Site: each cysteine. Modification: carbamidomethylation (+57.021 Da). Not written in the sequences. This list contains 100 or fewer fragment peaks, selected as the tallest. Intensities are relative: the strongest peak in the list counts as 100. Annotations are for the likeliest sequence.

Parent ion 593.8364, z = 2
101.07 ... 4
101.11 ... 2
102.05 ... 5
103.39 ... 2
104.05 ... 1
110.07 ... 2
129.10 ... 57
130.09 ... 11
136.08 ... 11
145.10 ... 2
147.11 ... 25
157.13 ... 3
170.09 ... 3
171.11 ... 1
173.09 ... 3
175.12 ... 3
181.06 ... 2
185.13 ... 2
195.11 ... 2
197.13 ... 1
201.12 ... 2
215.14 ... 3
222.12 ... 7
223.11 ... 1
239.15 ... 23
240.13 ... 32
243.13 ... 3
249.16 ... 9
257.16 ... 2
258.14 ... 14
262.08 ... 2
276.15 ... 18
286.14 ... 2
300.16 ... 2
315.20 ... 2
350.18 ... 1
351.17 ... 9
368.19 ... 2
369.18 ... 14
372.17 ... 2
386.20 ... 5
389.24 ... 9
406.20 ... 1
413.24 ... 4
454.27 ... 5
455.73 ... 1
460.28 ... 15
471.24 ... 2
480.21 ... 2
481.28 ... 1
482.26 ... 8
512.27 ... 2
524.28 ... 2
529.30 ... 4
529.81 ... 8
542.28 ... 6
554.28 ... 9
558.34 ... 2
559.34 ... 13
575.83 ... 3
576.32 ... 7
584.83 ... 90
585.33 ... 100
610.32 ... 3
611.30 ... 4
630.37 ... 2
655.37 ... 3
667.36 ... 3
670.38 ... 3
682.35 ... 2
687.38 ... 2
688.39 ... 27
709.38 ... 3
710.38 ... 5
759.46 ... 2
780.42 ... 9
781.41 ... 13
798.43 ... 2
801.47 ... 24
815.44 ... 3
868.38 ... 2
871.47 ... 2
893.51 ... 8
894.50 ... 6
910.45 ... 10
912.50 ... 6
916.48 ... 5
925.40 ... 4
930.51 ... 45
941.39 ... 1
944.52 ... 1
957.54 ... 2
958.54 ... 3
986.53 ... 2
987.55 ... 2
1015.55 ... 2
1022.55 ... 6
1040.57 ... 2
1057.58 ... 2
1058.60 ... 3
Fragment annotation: 147.11 y1 +K; 276.15 y2 +E; 389.24 y3 +I; 460.28 y4 +A; 559.34 y5 +V; 688.39 y6 +E; 801.47 y7 +I; 930.51 y8 +E; 529.81 y9^2 +K; 257.16 b2 +QK; 386.20 b3 +E; 798.43 b7; 1040.57 b9 +IE; 129.10 y1-18; 130.09 y1-17; 258.14 y2-18; 670.38 y6-18; 912.50 y8-18; 239.15 b2-18; 240.13 b2-17; 368.19 b3-18; 369.18 b3-17; 482.26 b4-17; 610.32 b5-18; 611.30 b5-17; 709.38 b6-18; 710.38 b6-17; 780.42 b7-18; 781.41 b7-17; 893.51 b8-18; 1022.55 b9-18; 512.27 b9-17^2; 101.07 a1; 584.83 precursor-18^2; 585.33 precursor-17^2; 157.13 int AI-28; 171.11 int VA; 185.13 int AI; 215.14 int EI-28; 243.13 int EI; 300.16 int EVA; 372.17 int EIE; 413.24 int IEVA; 471.24 int EIEV; 101.11 Imm-K; 102.05 Imm-E
Sequences that fit:
  QKEIEVAIEK (almost certain)
Elemental formula: C52H91N13O18 | Error: -1.9 ppm | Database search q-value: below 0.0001 | Order not shown by the fragments: none

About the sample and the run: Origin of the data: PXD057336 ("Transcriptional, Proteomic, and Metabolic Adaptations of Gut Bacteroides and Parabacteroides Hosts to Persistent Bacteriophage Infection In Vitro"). Digestion was done with trypsin. Acquisition: HCD on Orbitrap Exploris 480.